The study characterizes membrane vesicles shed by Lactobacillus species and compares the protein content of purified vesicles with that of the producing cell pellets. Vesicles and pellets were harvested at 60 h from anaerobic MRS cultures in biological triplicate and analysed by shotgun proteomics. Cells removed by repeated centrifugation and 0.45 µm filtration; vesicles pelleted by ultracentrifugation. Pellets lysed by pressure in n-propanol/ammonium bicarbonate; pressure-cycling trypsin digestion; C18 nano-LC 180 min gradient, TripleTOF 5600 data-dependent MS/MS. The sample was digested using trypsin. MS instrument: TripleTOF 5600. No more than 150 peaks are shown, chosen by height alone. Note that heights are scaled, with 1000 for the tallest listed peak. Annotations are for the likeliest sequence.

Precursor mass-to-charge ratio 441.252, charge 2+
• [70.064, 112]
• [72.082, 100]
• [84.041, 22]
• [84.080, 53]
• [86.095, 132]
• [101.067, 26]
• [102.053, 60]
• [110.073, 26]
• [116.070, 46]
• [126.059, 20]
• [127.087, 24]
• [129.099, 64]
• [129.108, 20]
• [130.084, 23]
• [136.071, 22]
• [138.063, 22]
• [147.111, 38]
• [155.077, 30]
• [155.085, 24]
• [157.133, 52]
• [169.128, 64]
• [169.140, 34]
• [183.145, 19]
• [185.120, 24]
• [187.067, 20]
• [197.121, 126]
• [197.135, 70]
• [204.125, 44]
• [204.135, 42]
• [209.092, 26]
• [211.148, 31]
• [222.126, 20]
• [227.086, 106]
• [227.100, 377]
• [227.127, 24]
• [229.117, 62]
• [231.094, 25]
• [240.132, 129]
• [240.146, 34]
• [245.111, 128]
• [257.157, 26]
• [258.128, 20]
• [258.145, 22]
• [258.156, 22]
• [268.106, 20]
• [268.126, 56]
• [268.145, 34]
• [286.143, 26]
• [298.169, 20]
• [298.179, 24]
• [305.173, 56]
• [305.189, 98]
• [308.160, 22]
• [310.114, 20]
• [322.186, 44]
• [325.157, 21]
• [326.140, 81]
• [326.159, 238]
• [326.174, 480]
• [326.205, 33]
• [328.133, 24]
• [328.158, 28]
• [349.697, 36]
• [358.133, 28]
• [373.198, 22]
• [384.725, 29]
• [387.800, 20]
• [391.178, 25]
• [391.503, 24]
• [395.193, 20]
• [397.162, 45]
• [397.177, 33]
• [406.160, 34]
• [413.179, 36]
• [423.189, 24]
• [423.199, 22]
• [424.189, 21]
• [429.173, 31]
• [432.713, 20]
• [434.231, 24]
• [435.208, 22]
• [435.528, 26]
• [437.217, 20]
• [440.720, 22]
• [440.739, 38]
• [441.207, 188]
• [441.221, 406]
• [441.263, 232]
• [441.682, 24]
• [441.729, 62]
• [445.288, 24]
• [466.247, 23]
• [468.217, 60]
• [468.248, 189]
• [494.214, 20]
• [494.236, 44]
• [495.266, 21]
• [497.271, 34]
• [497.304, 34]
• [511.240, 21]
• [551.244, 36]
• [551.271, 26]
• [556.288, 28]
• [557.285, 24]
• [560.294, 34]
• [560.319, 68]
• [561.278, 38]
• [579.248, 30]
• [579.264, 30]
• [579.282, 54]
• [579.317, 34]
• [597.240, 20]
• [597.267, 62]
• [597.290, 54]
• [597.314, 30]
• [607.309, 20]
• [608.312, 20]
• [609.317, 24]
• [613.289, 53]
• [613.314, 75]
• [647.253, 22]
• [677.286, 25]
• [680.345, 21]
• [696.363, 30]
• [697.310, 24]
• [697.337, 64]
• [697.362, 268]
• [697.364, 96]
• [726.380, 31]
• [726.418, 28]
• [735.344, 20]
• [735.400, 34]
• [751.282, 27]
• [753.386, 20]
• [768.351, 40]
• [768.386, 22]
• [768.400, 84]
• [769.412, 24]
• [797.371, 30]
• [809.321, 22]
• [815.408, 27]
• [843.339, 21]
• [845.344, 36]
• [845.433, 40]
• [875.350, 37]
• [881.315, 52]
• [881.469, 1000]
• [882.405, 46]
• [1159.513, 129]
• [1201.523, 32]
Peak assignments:
147.111 → y1 +K
560.294 → y5
697.362 → y6 +H
768.400 → y7 +A
322.186 → b3 +LAH
437.217 → b4 +D
494.236 → b5 +G
607.309 → b6 +I
129.099 → y1-H2O
130.084 → y1-NH3
257.157 → y2-H2O
258.145 → y2-NH3
680.345 → y6-NH3
157.133 → a2
466.247 → a5
579.317 → a6
84.041 → imm Q-NH3
84.080 → imm K-NH3
86.095 → imm L/I
110.073 → imm H
769.412 → y7 iso1
Top candidate: LAHDGIQK (confidence 0.90)
PTMs: none
Molecular formula: C38H64N12O12
Bonds covered: 7 of 7
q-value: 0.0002
Protein match: Substrate-binding region of ABC-type glycine betaine transport system (Lreu_0184, A5VHY0)
Observed mass: 880.489 Da
Order taken from the database: none